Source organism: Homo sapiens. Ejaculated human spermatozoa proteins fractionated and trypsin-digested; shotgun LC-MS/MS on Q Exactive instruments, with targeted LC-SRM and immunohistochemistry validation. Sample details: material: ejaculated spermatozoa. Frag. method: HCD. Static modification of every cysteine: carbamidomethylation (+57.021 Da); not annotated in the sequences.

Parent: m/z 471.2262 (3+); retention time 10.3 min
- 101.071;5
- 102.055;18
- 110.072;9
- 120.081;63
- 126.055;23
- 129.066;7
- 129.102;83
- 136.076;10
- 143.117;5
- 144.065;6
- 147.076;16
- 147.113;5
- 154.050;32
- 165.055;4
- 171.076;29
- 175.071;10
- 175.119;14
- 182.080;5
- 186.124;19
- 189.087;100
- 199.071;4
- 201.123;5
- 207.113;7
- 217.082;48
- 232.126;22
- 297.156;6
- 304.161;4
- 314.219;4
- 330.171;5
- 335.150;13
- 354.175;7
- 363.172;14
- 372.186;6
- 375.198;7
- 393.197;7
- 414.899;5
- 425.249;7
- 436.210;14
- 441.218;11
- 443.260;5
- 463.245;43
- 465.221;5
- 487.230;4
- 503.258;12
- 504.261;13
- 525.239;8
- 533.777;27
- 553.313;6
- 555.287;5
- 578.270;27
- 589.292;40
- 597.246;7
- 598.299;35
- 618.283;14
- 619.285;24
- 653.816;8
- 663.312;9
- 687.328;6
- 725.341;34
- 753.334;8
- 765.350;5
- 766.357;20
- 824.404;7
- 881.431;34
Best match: SEEGKGVFDCRK (99%)
Mods: only the fixed ones; Elemental formula: C58H94N18O21S; Mass error: +0.4 ppm; Backbone bonds with an ion: 8 of 11; Source protein: ATP-dependent 6-phosphofructokinase, platelet type (PFKP, Q01813); Measured neutral mass: 1410.657 Da; Order taken from the database: S1-E2, G4-K5, C10-R11
Ions assigned: 147.113 (y1); 463.245 (y3); 232.126 (y3++); 578.270 (y4); 725.341 (y5); 363.172 (y5++); 824.404 (y6); 881.431 (y7); 441.218 (y7++); 533.777 (y9++); 598.299 (y10++); 217.082 (b2); 687.328 (b7); 129.102 (y1-H2O); 589.292 (y10-H2O++); 653.816 (y11-H2O++); 199.071 (b2-H2O); 189.087 (a2); 465.221 (parent-H2O+++); 186.124 (GK internal); 372.186 (EGKG internal); 102.055 (imm(E)); 120.081 (imm(F))